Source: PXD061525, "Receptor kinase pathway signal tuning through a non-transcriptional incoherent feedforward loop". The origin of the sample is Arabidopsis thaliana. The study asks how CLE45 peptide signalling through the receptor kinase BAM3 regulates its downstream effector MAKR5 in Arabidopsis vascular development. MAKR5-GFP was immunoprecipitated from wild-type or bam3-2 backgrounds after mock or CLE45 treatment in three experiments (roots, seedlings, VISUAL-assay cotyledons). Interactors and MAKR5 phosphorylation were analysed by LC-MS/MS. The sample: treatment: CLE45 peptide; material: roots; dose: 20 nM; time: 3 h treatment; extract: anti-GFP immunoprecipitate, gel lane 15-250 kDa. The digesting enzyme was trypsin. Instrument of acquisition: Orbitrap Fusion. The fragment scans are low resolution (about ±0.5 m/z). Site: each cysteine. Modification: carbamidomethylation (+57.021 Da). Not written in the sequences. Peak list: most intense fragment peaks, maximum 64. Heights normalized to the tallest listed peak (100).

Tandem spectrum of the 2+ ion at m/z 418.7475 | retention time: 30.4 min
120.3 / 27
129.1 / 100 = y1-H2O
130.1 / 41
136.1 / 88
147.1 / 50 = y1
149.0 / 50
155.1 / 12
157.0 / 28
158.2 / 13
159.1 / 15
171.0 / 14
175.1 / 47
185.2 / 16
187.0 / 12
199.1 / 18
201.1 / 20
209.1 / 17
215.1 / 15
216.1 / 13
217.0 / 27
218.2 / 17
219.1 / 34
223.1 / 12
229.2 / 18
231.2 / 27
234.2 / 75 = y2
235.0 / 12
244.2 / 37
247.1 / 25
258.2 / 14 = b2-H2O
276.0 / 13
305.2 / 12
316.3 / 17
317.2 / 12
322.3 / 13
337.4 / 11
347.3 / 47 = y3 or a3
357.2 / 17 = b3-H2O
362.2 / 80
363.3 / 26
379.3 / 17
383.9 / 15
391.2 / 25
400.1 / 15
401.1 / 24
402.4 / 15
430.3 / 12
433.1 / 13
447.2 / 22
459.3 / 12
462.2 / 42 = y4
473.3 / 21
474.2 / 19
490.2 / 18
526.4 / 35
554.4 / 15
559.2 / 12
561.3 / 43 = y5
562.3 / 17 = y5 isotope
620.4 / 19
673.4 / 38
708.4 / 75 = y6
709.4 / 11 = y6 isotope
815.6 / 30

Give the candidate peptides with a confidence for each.
KFVDISK (0.99)

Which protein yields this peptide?
Heat shock protein 90-5, chloroplastic (HSP90-5, Q9SIF2), residues 583 to 589 (other genes whose proteins hold it: 2).

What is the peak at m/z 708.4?
The peak at m/z 708.4 belongs to y6, i.e. the last 6 residues (FVDISK), charge 1+.

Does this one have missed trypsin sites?
Missed cleavage count: 1; located after K1.